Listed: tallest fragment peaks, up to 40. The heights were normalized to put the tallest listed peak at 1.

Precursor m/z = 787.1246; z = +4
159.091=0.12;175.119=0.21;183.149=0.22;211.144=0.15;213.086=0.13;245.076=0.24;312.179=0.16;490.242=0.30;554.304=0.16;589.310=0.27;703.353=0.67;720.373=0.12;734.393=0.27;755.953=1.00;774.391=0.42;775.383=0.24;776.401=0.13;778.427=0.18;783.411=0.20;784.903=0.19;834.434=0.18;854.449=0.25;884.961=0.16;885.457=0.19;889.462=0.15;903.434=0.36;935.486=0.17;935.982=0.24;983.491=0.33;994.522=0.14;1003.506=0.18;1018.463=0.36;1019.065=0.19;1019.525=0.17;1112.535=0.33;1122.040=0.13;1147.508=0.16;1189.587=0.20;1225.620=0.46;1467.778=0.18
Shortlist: {"[Carbamidomethyl]-RFEVNAEDEETTVETILEEATQEIHR": 0.25, "RFE[Carbamidomethyl]VNAEDEETTVETILEEATQEIHR": 0.15}
Observed mass: 3144.469 Da
Explained peaks, taking the likeliest candidate:
ion	m/z
b5	703.35
y10	1225.62
b6	774.39
b7	903.43
b8	1018.46
y8	983.49
y9	1112.54
b3	490.24
b4	589.31
y7	854.45
y16(2+)+i	935.98
ED internal	245.08
y1	175.12
y6	783.41
y15(2+)+i	885.46
y13(2+)	784.90
y14(2+)	834.43
y16(2+)	935.49
y2	312.18
b9	1147.51
y15(2+)	884.96
y4	554.30
y19(2+)	1122.04
y12(2+)	720.37

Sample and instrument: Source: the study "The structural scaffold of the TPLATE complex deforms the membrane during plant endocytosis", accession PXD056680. Sample: Arabidopsis thaliana. The digesting enzyme was trypsin.